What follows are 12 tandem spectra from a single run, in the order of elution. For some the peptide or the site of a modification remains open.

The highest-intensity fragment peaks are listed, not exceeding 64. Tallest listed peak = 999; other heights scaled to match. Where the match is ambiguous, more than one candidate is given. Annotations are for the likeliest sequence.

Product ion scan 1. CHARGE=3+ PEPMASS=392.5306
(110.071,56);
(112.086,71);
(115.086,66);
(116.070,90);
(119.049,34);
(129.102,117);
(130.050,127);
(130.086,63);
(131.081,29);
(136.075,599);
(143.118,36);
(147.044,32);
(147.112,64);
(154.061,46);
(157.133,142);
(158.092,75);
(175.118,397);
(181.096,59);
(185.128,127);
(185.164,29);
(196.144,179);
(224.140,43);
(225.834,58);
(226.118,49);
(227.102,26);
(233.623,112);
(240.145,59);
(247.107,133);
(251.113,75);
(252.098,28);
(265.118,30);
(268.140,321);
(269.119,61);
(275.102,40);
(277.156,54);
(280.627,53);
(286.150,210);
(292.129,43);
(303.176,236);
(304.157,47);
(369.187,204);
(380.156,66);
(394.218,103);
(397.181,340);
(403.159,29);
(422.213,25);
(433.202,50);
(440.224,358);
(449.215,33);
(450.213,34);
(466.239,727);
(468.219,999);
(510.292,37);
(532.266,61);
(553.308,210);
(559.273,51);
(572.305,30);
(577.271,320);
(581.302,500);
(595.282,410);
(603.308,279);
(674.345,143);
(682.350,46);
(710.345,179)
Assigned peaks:
y1 +R: 175.12
y2 +Q: 303.18
y3 +Y: 466.24
y3^2+: 233.62
y4 +E: 595.28
b2 +E[Dehydrated]R: 268.14
b3 +E: 397.18
b4 +A: 468.22
b5 +L: 581.30
b6 +E: 710.35
y1-17: 158.09
y2-17: 286.15
y3-17: 449.22
y4-18: 577.27
b2-17: 251.11
b3-17: 380.16
b4-18: 450.21
a2: 240.15
a3: 369.19
a4: 440.22
a5: 553.31
a6: 682.35
internal AL-28: 157.13
internal AL: 185.13
internal YQ: 292.13
Imm-R-17: 112.09
Imm-Y: 136.08
Leading candidate: E[Dehydrated]REALEYQR
Probability: 80%
Other candidates: ERE[Dehydrated]ALEYQR [5%]
Too few site-determining ions to place the modification firmly.

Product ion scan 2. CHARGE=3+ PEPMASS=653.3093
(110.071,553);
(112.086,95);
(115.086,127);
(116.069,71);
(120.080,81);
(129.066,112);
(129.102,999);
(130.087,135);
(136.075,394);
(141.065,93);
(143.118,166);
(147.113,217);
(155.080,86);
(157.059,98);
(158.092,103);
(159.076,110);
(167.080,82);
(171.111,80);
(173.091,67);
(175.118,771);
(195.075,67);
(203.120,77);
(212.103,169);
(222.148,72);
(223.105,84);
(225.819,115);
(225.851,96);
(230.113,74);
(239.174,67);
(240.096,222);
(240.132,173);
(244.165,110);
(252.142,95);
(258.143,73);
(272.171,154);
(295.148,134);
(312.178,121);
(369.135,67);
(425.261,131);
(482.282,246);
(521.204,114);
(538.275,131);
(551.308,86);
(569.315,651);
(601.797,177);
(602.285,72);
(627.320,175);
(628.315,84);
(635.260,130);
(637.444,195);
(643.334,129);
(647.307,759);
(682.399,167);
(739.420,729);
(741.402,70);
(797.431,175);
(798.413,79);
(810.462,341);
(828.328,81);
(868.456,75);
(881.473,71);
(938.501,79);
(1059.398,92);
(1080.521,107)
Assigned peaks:
y1 +R: 175.12
y2 +H: 312.18
y3 +L: 425.26
y4 +G: 482.28
y5 +S: 569.32
y6 +L: 682.40
y7 +G: 739.42
y8 +A: 810.46
b5: 602.29
y1-17: 158.09
y2-17: 295.15
y5-18: 551.31
b2-18: 240.10
b3-18: 369.14
b7-18: 828.33
a1: 159.08
a2: 230.11
parent-18^3+: 647.31
internal GA: 129.07
internal GL-28: 143.12
internal GL: 171.11
internal EK-18: 240.13
internal EK: 258.14
Imm-H: 110.07
Imm-R-17: 112.09
Leading candidate: [Carbamidomethyl]-EAEKSEDSSGAAGLSGLHR
Probability: 45%
Other candidates: E[Carbamidomethyl]AEKSEDSSGAAGLSGLHR [20%]; EAEK[Carbamidomethyl]SEDSSGAAGLSGLHR [5%]
Too few site-determining ions to place the modification firmly.

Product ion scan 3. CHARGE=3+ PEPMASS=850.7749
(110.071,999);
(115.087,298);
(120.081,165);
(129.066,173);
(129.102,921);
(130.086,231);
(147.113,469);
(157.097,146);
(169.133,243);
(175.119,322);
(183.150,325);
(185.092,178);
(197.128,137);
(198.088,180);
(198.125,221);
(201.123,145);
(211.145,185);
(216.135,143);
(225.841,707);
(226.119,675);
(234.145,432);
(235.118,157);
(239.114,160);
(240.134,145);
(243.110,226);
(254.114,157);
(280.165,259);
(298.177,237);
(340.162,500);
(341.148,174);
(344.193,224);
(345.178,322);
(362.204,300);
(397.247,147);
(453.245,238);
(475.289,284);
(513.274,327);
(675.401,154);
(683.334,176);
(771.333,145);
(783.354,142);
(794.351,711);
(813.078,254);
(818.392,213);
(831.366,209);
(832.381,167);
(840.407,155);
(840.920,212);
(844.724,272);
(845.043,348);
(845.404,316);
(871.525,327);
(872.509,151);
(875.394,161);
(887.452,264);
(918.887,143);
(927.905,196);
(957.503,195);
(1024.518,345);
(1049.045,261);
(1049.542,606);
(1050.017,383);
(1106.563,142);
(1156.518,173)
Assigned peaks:
y1 +K: 147.11
y2 +S: 234.15
y3 +Q: 362.20
y4 +I: 475.29
y6 +TV: 675.40
y8 +PV: 871.53
y17^2+: 957.50
y19^2+ +PS: 1049.54
y20^2+ +N: 1106.56
y22^3+ +PQ: 813.08
b2 +IP: 211.15
b4 +QN: 453.25
b12^2+: 683.33
b15^2+ +QN[Deamidated]A: 840.41
y1-18: 129.10
y1-17: 130.09
y2-18: 216.14
y3-18: 344.19
y3-17: 345.18
a2: 183.15
internal PVT-18: 280.17
internal PVT: 298.18
internal PQN: 340.16
internal PVTV: 397.25
Imm-H: 110.07
Leading candidate: IPQNPSPHTHQQQN[Deamidated]APVTVIQSK
Probability: 70%
Other candidates: IPQNPSPHTHQQQ[Deamidated]NAPVTVIQSK [20%]
Too few site-determining ions to place the modification firmly.

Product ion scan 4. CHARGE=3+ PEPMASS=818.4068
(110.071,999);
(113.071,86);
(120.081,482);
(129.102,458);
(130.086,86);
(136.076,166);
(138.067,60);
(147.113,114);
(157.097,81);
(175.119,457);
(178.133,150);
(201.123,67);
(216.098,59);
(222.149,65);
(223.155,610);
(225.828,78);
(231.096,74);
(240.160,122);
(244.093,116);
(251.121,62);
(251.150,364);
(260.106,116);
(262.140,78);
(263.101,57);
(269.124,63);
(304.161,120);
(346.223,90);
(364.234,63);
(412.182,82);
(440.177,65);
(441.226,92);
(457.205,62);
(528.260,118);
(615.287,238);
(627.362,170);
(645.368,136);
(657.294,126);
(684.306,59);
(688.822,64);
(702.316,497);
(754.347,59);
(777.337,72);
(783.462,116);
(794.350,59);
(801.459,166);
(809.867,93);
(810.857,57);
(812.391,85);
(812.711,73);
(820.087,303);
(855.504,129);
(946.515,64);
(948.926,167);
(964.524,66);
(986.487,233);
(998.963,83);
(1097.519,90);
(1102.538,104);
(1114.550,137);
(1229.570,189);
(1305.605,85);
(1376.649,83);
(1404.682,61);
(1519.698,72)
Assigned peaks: no ion series assigned
Leading candidate: unknown

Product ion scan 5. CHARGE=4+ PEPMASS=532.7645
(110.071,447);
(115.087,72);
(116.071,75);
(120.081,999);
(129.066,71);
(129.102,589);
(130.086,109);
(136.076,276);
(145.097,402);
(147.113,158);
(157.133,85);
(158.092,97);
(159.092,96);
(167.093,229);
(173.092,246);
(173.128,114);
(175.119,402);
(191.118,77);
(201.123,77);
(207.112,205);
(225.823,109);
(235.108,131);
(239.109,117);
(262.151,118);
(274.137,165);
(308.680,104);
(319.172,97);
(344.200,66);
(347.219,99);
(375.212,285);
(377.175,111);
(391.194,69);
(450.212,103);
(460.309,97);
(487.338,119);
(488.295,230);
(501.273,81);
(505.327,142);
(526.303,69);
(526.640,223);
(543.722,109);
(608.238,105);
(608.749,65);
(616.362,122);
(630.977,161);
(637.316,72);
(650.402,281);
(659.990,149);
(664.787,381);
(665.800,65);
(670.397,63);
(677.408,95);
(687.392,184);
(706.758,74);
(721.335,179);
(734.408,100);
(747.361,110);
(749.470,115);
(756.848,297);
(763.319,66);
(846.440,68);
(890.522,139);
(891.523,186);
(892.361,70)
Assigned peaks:
y1 +R: 175.12
y2 +S: 262.15
y3 +E: 391.19
y6 +EQD: 763.32
y7 +E: 892.36
y8^2+ +H[Carbamidomethyl]: 543.72
y9^2+ +E: 608.24
y10^2+ +L: 664.79
y11^2+ +I: 721.34
y12^2+ +A: 756.85
b3 +RAF: 375.21
b4 +L: 488.30
b5 +Q: 616.36
b5^2+: 308.68
b6 +A: 687.39
b6^2+: 344.20
y1-17: 158.09
a3: 347.22
Imm-H: 110.07
Imm-F: 120.08
Leading candidate: RAFLQAILEH[Carbamidomethyl]EEQDESR
Probability: 70%
Other candidates: none close

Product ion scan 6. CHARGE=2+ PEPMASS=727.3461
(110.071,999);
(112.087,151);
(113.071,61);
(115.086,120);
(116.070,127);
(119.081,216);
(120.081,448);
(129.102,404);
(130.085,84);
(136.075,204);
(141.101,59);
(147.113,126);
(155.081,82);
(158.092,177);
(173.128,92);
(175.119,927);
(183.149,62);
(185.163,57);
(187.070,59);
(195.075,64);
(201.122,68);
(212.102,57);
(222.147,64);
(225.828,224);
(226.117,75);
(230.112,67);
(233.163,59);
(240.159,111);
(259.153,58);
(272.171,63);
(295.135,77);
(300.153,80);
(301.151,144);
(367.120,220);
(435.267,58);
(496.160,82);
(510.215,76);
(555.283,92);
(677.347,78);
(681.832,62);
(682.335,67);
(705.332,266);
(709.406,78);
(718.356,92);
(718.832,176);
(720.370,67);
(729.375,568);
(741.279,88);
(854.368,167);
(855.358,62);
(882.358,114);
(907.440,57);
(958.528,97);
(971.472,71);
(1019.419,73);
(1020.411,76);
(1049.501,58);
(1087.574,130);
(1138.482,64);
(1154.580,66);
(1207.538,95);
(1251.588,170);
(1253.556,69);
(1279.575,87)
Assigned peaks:
y1 +R: 175.12
y3 +FL: 435.27
y7: 958.53
y8 +E: 1087.57
b2 +TQ: 230.11
b3 +D[Cation:Na]: 367.12
b4 +E: 496.16
b7 +C[Carbamidomethyl]IL: 882.36
b8 +H: 1019.42
b8^2+: 510.22
b10 +FL: 1279.58
y1-17: 158.09
y9-17: 1207.54
b2-18: 212.10
a7: 854.37
parent-17^2+: 718.83
Imm-H: 110.07
Imm-R-17: 112.09
Imm-F: 120.08
Leading candidate: TQDEC[Carbamidomethyl]ILHFLR and a sodium ion in place of a proton (+21.982 Da), position not fixed by the fragments
Probability: 90%
Other candidates: none close

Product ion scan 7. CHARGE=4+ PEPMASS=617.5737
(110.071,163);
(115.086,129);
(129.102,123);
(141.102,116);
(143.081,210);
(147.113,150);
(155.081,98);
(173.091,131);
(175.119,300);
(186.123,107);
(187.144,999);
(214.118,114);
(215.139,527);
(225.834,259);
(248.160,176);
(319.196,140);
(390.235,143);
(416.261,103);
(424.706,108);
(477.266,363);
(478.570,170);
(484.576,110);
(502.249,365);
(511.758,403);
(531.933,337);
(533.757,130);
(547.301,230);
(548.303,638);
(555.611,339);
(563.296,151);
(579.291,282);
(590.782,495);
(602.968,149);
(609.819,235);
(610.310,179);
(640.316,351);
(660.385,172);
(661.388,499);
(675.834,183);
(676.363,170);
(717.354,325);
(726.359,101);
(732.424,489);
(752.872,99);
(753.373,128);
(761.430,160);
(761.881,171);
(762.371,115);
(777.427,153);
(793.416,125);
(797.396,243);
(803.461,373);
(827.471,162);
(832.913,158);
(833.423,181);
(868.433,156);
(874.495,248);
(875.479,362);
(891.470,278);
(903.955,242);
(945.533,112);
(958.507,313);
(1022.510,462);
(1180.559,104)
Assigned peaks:
y1 +K: 147.11
y2 +T: 248.16
y3 +A: 319.20
y4 +A: 390.24
y5 +S: 477.27
y6 +A: 548.30
y7 +L: 661.39
y8 +A: 732.42
y9 +A: 803.46
y10 +A: 874.50
y11 +A: 945.53
b6: 793.42
b9^2+ +SEG: 533.76
b10 +N: 1180.56
b10^2+: 590.78
b11^2+ +V: 640.32
b12^2+ +A: 675.83
b13^2+ +T: 726.36
b13^3+: 484.58
b14^2+ +A: 761.88
b15^2+ +A: 797.40
b15^3+: 531.93
b16^2+ +A: 832.91
b16^3+: 555.61
b17^2+ +A: 868.43
b17^3+: 579.29
b18^2+ +A: 903.96
b18^3+: 602.97
y1-18: 129.10
b13-18^2+: 717.35
b14-18^2+: 752.87
internal AA-28: 115.09
internal AA: 143.08
internal AT-18: 155.08
internal AT: 173.09
internal NV-28: 186.12
internal NV: 214.12
Imm-H: 110.07
b14-18^2+ M+1: 753.37
Leading candidate: K[Carbamidomethyl]VEHEISEGNVATAAAAALASAATK
Probability: 60%
Other candidates: KVEH[Carbamidomethyl]EISEGNVATAAAAALASAATK [10%]; [Carbamidomethyl]-KVEHEISEGNVATAAAAALASAATK [10%]
Too few site-determining ions to place the modification firmly.

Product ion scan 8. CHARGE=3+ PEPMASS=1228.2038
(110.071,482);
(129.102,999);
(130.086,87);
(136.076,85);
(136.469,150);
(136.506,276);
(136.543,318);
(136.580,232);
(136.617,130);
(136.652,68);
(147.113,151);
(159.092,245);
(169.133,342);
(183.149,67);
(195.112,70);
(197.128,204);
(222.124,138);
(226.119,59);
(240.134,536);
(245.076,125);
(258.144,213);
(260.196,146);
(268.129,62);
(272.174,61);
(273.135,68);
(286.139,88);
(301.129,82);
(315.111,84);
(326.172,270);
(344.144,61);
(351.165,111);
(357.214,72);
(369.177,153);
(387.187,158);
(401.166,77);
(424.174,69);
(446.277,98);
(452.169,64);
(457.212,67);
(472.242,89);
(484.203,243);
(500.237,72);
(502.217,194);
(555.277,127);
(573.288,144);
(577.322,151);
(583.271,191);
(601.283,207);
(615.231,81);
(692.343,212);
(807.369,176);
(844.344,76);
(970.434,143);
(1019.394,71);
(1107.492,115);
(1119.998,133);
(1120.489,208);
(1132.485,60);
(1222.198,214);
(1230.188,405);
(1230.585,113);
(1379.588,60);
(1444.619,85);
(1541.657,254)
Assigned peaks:
y1 +K: 147.11
y2 +L: 260.20
y3 +W: 446.28
y4 +M: 577.32
y5 +D: 692.34
y6 +N[Deamidated]: 807.37
y7 +Y: 970.43
y8 +H: 1107.49
y17^2+: 1120.00
b2 +EK: 258.14
b3 +E: 387.19
b4 +D: 502.22
b5 +V: 601.28
b13: 1444.62
y1-18: 129.10
y1-17: 130.09
b2-18: 240.13
b3-18: 369.18
b4-18: 484.20
b5-18: 583.27
a5: 573.29
parent-18^3+: 1222.20
internal VP-28: 169.13
internal VP: 197.13
internal ED: 245.08
internal HY-28: 273.14
internal HY: 301.13
internal PGC[Carbamidomethyl]: 315.11
internal PVE: 326.17
internal EDV: 344.14
internal PGC[Carbamidomethyl]H: 452.17
internal PVEM: 457.21
internal KEDV: 472.24
internal PGC[Carbamidomethyl]HY: 615.23
Imm-H: 110.07
Imm-Y: 136.08
Imm-W: 159.09
Leading candidate: EKEDVPVEMSNGEPGC[Carbamidomethyl]HYFEQLHYN[Deamidated]DMWLK
Probability: 90%
Other candidates: none close

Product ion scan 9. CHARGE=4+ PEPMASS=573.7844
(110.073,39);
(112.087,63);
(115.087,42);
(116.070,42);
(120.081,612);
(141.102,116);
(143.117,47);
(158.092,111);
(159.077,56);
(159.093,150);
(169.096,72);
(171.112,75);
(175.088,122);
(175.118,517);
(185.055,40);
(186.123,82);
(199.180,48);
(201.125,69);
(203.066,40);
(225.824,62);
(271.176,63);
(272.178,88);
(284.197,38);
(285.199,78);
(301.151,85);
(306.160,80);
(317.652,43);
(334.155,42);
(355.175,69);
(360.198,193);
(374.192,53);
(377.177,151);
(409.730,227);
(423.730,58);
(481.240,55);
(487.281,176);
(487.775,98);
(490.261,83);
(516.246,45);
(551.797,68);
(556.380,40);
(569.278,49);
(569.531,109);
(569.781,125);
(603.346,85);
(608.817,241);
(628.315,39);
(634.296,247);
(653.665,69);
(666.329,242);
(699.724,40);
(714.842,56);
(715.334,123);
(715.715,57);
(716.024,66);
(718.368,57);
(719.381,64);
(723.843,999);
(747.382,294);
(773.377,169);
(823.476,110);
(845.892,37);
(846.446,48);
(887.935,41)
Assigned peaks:
y1 +R: 175.12
y3 +SD: 377.18
y4 +I: 490.26
y5 +L: 603.35
y6 +D: 718.37
y9^2+ +EVR: 551.80
y10^2+ +N: 608.82
y11^2+ +D: 666.33
y12^2+ +D: 723.84
y13^2+ +V: 773.38
y16^3+ +K[Carbamidomethyl]DI: 653.67
b2 +FW: 334.16
b4 +K[Carbamidomethyl]D: 634.30
b4^2+: 317.65
b5 +I: 747.38
b5^2+: 374.19
b6 +V: 846.45
b6^2+: 423.73
b7^2+ +D: 481.24
y1-17: 158.09
y12-18^2+: 714.84
y12-17^2+: 715.33
a2: 306.16
parent-18^4+: 569.28
parent-17^4+: 569.53
internal SD-18: 185.06
internal IS: 201.13
internal SD: 203.07
internal K[Carbamidomethyl]D: 301.15
Imm-R-17: 112.09
Imm-F: 120.08
Imm-W: 159.09
parent-17^4+ M+1: 569.78
Leading candidate: FWK[Carbamidomethyl]DIVDDNEVRDLISDR
Probability: 60%
Other candidates: FWKD[Carbamidomethyl]IVDDNEVRDLISDR [10%]
Too few site-determining ions to place the modification firmly.

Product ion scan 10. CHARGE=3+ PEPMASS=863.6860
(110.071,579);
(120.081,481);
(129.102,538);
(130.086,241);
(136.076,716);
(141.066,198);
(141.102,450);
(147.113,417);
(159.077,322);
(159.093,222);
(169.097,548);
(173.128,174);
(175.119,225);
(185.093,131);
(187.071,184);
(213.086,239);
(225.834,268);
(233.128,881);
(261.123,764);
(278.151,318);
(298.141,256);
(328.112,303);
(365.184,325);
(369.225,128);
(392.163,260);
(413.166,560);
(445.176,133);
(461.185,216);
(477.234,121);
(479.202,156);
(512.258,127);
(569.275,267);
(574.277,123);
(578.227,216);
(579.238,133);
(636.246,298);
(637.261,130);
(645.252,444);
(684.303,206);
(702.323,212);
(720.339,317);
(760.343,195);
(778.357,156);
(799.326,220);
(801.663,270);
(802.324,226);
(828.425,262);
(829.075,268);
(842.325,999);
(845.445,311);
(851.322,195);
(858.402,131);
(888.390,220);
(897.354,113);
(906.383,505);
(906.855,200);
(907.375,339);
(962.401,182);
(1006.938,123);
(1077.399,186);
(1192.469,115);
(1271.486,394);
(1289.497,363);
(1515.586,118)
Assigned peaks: no ion series assigned
Leading candidate: no confident match

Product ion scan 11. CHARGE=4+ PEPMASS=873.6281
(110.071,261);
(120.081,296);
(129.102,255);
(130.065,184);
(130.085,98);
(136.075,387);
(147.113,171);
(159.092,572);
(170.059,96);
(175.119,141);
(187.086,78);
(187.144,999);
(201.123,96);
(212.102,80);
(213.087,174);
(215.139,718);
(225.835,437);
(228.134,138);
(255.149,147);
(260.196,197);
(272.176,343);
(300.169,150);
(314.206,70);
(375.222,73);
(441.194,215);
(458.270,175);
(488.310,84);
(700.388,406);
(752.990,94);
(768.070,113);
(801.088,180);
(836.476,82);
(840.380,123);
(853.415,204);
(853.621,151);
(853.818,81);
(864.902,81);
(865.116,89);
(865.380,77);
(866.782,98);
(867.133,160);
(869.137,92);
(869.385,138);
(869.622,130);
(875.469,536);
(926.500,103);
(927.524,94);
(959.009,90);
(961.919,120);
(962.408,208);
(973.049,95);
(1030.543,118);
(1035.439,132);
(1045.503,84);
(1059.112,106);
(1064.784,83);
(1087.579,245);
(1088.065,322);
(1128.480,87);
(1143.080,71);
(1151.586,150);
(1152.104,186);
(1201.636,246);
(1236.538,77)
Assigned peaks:
y1 +R: 175.12
y4 +PVS: 458.27
y14^2+: 840.38
y16^2+ +NE: 961.92
y17^2+ +M[Oxidation]: 1035.44
y18^2+ +W: 1128.48
b2 +WI: 300.17
a2: 272.18
Imm-F: 120.08
Imm-Y: 136.08
Imm-W: 159.09
Leading candidate: WILDTDTFNEWM[Oxidation]NEEDYEVNDDKNPVSR picked at isotope +1
Probability: 70%
Other candidates: WILDTDTFN[Deamidated]EWM[Oxidation]NEEDYEVNDDKNPVSR [15%]
A deamidated peptide is hard to tell from a heavier isotope of the unmodified one.

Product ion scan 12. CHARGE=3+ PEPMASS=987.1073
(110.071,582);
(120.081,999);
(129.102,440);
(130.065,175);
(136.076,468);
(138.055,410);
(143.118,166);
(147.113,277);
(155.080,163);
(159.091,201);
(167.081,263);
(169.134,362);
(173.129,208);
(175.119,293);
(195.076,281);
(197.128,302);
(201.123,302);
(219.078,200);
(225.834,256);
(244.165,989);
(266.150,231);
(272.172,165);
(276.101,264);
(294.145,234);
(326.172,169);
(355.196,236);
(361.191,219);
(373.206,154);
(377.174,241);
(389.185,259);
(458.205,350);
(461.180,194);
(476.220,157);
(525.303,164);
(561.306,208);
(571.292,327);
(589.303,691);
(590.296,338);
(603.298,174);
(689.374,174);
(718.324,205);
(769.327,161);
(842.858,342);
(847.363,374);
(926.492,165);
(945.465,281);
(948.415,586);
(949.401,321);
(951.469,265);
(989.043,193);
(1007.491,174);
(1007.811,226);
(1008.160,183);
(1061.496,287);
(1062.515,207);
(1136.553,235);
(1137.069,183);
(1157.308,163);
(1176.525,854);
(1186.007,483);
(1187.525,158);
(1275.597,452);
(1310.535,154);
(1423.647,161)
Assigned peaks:
y1 +K: 147.11
y2 +P: 244.17
y3 +E: 373.21
y5 +TE: 603.30
y6 +D: 718.32
y7 +E: 847.36
y8 +T: 948.42
y9 +L: 1061.50
y10 +D: 1176.53
y11 +V: 1275.60
y20^2+: 1186.01
b2 +AM[Oxidation]: 219.08
b3 +G: 276.10
b4 +I: 389.19
b5 +S: 476.22
b6 +I: 589.30
y1-18: 129.10
y3-18: 355.20
b2-64: 155.08
b5-18: 458.21
b6-64: 525.30
b6-18: 571.29
a4: 361.19
a6: 561.31
internal PV-28: 169.13
internal IS-28: 173.13
internal PV: 197.13
internal IS: 201.12
internal PS[Phospho]PV: 461.18
Imm-F: 120.08
Leading candidate: AM[Oxidation]GISIPS[Phospho]PVMENNFVDLTEDTEEPK
Probability: 65%
Other candidates: none close

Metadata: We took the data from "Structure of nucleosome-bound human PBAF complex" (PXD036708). The sample was prepared from Homo sapiens. PBAF (expressed in Expi293F cells) mixed 1:1 with acetylated nucleosome plus ADP-BeF3, cross-linked with DSS, acetone precipitated, reduced, alkylated, trypsin digested, C18 desalted; EASY-nLC, Q Exactive DDA, pLink2 analysis. Sample conditions: strain: Expi293F; material: purified recombinant PBAF complex bound to acetylated nucleosome; treatment: DSS cross-linking with ADP-BeF3. Digestion was done with trypsin. Recorded with HCD fragmentation (instrument: Q Exactive).